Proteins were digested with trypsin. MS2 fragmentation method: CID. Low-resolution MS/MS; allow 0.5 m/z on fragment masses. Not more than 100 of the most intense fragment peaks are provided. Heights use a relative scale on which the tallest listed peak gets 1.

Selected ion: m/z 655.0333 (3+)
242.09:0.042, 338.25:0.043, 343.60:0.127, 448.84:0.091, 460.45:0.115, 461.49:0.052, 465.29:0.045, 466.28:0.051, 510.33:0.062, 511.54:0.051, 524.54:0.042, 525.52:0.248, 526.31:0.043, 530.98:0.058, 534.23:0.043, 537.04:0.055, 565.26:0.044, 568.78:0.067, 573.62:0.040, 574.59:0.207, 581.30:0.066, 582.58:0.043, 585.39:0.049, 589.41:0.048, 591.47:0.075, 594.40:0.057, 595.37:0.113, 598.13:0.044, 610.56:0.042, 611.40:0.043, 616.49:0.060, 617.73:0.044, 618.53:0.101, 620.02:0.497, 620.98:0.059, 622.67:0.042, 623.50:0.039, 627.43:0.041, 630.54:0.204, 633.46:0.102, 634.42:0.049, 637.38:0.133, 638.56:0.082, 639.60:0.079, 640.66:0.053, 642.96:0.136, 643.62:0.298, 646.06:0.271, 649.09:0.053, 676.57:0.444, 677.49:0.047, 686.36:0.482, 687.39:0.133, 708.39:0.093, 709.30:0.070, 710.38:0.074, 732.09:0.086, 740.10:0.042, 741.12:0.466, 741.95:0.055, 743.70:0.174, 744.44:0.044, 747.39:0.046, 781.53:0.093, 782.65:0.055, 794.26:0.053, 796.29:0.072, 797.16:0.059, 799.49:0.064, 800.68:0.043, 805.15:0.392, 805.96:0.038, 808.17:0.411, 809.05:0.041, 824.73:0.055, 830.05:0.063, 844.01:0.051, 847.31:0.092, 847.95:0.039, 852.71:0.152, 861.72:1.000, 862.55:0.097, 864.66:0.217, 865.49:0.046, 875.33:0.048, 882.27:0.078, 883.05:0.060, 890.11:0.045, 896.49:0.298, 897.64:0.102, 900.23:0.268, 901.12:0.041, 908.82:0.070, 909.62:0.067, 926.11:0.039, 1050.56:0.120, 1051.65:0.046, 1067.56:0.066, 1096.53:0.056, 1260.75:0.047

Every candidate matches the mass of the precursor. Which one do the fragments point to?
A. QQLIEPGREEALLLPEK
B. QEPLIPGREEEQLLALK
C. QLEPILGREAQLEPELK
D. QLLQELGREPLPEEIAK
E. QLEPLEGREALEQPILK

D - QLLQELGREPLPEEIAK. Matching b and y ions: 11 for A, 9 for B, 7 for C, 20 for D and 13 for E.

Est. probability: 0.99
Annotation:
242.09 b2
338.25 b3-NH3
343.60 y6 2+
448.84 y8 2+
460.45 y4
465.29 b4-H2O
466.28 b4-NH3
525.52 b9-H2O 2+
589.41 y5
591.47 y10 2+
595.37 b5-NH3
620.02 y11 2+
630.54 b11-H2O 2+
676.57 y12 2+
686.36 y6
687.39 y6 13C
708.39 b6-NH3
732.09 y13-H2O 2+
741.12 y13 2+
743.70 b13-H2O 2+
781.53 y7-H2O
782.65 y7-H2O 13C
799.49 y7
805.15 y14 2+
808.17 b14-H2O 2+
852.71 y15-H2O 2+
861.72 y15 2+
864.66 b15-H2O 2+
896.49 y8
897.64 y8 13C
900.23 b16-H2O 2+
1050.56 b9-NH3
1051.65 b9-NH3 13C
1067.56 b9